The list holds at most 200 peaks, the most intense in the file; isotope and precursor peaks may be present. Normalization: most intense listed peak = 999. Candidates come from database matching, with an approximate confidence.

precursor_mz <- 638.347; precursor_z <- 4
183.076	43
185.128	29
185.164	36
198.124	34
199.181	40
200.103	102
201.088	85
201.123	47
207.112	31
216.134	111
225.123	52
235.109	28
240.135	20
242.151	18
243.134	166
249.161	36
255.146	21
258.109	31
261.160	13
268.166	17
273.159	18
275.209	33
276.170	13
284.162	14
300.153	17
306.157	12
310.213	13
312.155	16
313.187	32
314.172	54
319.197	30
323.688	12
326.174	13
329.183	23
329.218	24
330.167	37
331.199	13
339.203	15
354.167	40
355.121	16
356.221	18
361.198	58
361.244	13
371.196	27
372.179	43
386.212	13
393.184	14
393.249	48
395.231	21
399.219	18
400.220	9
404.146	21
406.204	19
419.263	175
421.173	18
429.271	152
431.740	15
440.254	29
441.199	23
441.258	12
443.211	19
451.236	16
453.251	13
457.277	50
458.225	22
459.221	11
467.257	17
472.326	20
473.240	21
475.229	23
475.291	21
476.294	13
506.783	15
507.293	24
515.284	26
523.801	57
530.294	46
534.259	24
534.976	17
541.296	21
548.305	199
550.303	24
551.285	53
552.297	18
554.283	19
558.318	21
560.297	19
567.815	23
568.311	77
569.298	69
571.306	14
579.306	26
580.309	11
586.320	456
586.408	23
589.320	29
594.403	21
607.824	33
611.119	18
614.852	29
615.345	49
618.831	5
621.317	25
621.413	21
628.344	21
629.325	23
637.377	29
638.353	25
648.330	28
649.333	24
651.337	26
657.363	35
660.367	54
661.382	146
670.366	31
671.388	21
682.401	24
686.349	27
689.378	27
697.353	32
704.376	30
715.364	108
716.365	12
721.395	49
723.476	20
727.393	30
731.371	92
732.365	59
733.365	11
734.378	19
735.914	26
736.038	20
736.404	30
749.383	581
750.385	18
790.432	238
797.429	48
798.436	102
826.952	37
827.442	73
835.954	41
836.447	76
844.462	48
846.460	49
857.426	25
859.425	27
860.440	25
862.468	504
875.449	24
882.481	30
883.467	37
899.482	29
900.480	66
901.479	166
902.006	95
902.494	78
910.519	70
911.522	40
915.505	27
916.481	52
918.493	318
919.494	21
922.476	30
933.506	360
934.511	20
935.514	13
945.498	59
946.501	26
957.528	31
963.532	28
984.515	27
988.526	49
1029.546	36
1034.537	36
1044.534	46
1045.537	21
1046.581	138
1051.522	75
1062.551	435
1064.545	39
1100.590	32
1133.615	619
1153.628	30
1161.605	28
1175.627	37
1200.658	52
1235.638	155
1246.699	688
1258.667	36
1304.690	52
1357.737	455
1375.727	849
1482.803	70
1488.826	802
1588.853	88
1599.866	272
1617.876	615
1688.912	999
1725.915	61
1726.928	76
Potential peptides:
#1 KSLQEYLAELELSKQELEGSKK: firm
Elemental formula: C112H188N28O39 | Calculated monoisotopic mass: 2549.3588 Da | Bond coverage: 18 of 21 | Source protein: Ribosome-associated protein STM1 (STM1, A0A1D8PK71) | Precursor neutral mass: 2549.359 Da
Identified fragments:
int. AE-H2O: 183.076
int. LA: 185.128
b2-H2O: 198.124
int. AE: 201.088
int. SL: 201.123
b2: 216.134
int. EL-H2O: 225.123
int. LQ: 242.151
int. EL: 243.134
int. GSK-H2O: 255.146
int. QE: 258.109
int. GSK: 273.159
y2: 275.209
int. LEG: 300.153
int. ELS-H2O: 312.155
int. LAE: 314.172
int. SLQ: 329.183
b3: 329.218
int. ELS: 330.167
y6²⁺: 331.199
int. ELE-H2O: 354.167
int. LEL: 356.221
int. LQE: 371.196
int. ELE: 372.179
y4: 419.263
int. QEY: 421.173
b7²⁺: 431.740
b4-NH3: 440.254
b4-NH3 isotope: 441.258
int. AELE: 443.211
y8-NH3²⁺: 451.236
b4: 457.277
int. SLQE: 458.225
b8²⁺: 467.257
int. SKQE: 473.240
y9-NH3²⁺: 515.284
y9²⁺: 523.801
y5-H2O: 530.294
int. LQEY: 534.259
y5: 548.305
b5-H2O: 568.311
b5-NH3: 569.298
b10-H2O²⁺: 579.306
b5: 586.320
y11-H2O²⁺: 614.852
y11-NH3²⁺: 615.345
y6: 661.382
b6-H2O: 731.371
b6-NH3: 732.365
b6-NH3 isotope: 733.365
y13-H2O²⁺: 735.914
y13-NH3²⁺: 736.404
b6: 749.383
b6 isotope: 750.385
y7: 790.432
y15-H2O²⁺: 835.954
y15-NH3²⁺: 836.447
b7-H2O: 844.462
b7: 862.468
y8-H2O: 900.480
b8-H2O: 915.505
b8-NH3: 916.481
y8: 918.493
y8 isotope: 919.494
b8: 933.506
b8 isotope: 934.511
b8 2nd isotope: 935.514
b16²⁺: 945.498
y9-NH3: 1029.546
b9-H2O: 1044.534
b9-H2O isotope: 1045.537
y9: 1046.581
b9: 1062.551
y10: 1133.615
b10: 1175.627
y11: 1246.699
b11: 1304.690
y12-H2O: 1357.737
y12: 1375.727
y13: 1488.826
y14-H2O: 1599.866
y14: 1617.876
y15: 1688.912

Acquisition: The analysed material came from Candida albicans. The study develops mass spectrometry and bioinformatics pipelines to detect low-level amino acid misincorporation across the Candida albicans proteome. It compares a wild-type strain with an engineered strain that misincorporates leucine at high levels at CUG codons. Each lysate was split into 8 gel fractions, and the fractions were reinjected using exclusion lists. Experimental condition: strain: T0; genotype: wild type; material: cells; medium: YPD; time: exponential phase (OD 1.0-1.5). The proteins were cleaved with trypsin. Instrument for these spectra: Q Exactive.